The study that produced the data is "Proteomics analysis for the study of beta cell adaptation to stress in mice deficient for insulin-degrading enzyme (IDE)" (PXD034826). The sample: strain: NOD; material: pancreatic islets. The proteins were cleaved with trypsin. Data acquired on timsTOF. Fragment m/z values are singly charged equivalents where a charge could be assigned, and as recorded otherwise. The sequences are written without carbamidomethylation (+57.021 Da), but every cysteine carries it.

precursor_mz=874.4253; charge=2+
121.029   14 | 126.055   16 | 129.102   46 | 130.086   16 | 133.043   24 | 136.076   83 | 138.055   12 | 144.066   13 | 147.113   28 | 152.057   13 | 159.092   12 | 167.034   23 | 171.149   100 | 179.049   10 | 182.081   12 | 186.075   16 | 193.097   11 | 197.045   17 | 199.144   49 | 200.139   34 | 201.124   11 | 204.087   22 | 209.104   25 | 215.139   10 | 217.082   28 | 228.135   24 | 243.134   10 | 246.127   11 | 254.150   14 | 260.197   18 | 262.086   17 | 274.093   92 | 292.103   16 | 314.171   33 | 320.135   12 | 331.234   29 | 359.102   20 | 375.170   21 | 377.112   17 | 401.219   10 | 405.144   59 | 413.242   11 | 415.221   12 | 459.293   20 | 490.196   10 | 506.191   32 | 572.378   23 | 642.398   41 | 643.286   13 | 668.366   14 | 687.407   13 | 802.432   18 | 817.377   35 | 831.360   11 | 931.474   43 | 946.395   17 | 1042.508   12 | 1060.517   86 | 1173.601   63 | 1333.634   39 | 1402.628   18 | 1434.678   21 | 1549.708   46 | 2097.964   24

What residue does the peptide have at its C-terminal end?
It is lysine (K).

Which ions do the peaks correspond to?
mz,ion
147.113,y1
260.197,y2
331.234,y3
459.293,y4
572.378,y5
687.407,y6
931.474,y8
1060.517,y9
1173.601,y10
1333.634,y11
1434.678,y12
1549.708,y13
199.144,b2
314.171,b3
415.221,b4
817.377,b7
129.102,y1-H2O
130.086,y1-NH3
1042.508,y9-H2O
171.149,a2
215.139,internal IE-CO
217.082,internal DT
243.134,internal IE
262.086,internal TC
359.102,internal DTC-H2O
375.170,internal TCI
377.112,internal DTC
490.196,internal DTCI
133.043,imm C(cam)

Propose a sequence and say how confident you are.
{"VVDTCIEDEDLQALK": 0.98}

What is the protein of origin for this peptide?
Protein transport protein Sec23A (Sec23a, Q01405), residues 134 to 148.

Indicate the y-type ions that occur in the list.
y1, y2, y3, y4, y5, y6, y8, y9, y10, y11, y12 and y13.

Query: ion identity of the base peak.
That peak, m/z 171.149, is a2: the first 2 residues (VV), charge 1+, minus CO.

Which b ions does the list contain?
b2, b3, b4 and b7.